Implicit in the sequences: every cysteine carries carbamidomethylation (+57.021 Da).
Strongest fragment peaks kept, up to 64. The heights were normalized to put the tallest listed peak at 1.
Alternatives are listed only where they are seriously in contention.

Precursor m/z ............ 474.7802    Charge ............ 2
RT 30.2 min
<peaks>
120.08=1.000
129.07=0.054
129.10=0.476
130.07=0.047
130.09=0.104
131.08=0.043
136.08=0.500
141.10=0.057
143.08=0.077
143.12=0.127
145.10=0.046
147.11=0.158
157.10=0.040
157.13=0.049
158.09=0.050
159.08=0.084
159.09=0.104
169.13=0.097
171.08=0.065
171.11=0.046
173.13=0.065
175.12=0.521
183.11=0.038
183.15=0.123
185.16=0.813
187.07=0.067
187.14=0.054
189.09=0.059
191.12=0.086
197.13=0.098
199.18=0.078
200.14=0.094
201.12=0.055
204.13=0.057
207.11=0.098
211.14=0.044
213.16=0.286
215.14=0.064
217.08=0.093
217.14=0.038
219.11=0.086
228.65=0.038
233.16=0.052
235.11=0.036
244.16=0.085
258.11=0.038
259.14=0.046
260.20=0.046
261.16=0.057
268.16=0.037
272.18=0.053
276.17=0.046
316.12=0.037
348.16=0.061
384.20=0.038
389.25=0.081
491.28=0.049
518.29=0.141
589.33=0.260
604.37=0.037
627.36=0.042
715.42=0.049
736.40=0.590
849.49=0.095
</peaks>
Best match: VLFAEITR
Posterior probability: 99%
Mods: none | Formula: C44H73N11O12 | Precursor error: +1.9 ppm | Cleavages seen: 7 of 7 | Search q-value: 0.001 | Taxon: Gallus gallus | Precursor neutral mass: 947.546 Da
Matched peaks: immonium F 120.08; y1-NH3 158.09; y1 175.12; a2 185.16; internal IT-CO 187.14; internal FA-CO 191.12; internal IT-H2O 197.13; b2 213.16; internal IT 215.14; internal FA 219.11; internal LF-CO 233.16; y2-NH3 259.14; internal LF 261.16; y2 276.17; internal FAE 348.16; y3 389.25; y4 518.29; y5 589.33; y6 736.40; y7 849.49

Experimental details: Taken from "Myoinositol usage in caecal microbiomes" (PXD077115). This one is from Gallus gallus. The study asks how gut bacteria of laying hens use myo-inositol, using anaerobic enrichment cultures from ileal and caecal digesta of three hens grown in minimal medium without myo-inositol, with unlabelled myo-inositol or with 13C-labelled myo-inositol. Cultures were sampled over a 36 h time course for metaproteomics with protein stable-isotope probing and 13C-NMR metabolomics. The sample: material: enrichment culture cell pellet from caecal digesta; treatment: 13C-labelled myo-inositol, 1 mM; dose: 1 mM; time: 8 hour incubation; medium: anaerobic minimal medium, 39 °C. Protease used: trypsin. Fragmentation by HCD; spectra measured on Q Exactive HF.